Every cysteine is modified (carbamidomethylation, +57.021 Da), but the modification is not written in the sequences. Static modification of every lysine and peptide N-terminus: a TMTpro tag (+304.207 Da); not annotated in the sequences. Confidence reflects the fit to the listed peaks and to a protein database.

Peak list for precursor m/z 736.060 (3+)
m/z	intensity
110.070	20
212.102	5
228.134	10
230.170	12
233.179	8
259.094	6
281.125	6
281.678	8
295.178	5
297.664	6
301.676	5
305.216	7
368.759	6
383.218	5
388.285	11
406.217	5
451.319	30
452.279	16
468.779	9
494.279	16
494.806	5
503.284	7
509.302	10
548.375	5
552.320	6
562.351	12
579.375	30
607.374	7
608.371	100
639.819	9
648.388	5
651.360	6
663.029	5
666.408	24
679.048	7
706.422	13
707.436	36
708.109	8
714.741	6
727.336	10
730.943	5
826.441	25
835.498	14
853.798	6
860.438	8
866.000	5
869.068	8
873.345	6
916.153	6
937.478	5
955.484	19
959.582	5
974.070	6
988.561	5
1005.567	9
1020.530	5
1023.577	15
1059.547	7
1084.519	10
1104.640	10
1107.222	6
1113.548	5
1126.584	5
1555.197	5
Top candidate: FGVVQTSVEECSQK - 0.99
Modified residues: only the fixed ones; Calculated monoisotopic mass: 2205.1597 Da; Intensity explained: 55%; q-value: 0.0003; From protein: H(+)/Cl(-) exchange transporter 6 (CLCN6, P51797); Organism: Homo sapiens; Observed mass: 2205.158 Da; Order not fixed by the main ion series: T6-S7
Interpreted peaks: int(VQ) (228.13), y2-17^2 (281.68), intact tag (305.22), y1 (451.32), b1 (452.28), b2 (509.30), y2-17 (562.35), y2 (579.38), b3 (608.37), y3 (666.41), b4 (707.44), y4 (826.44), b5 (835.50), y5-18 (937.48), y5 (955.48), b7-18 (1005.57), b7 (1023.58), y6 (1084.52), b8-18 (1104.64)

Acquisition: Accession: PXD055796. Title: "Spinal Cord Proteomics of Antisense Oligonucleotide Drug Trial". The material is from Homo sapiens. Conditions of this sample: run type: fraction series; material: spinal cord tissue; extract: high-pH reversed-phase peptide fraction; fraction: 87. The digesting enzyme was trypsin. Measured on Orbitrap Astral (HCD).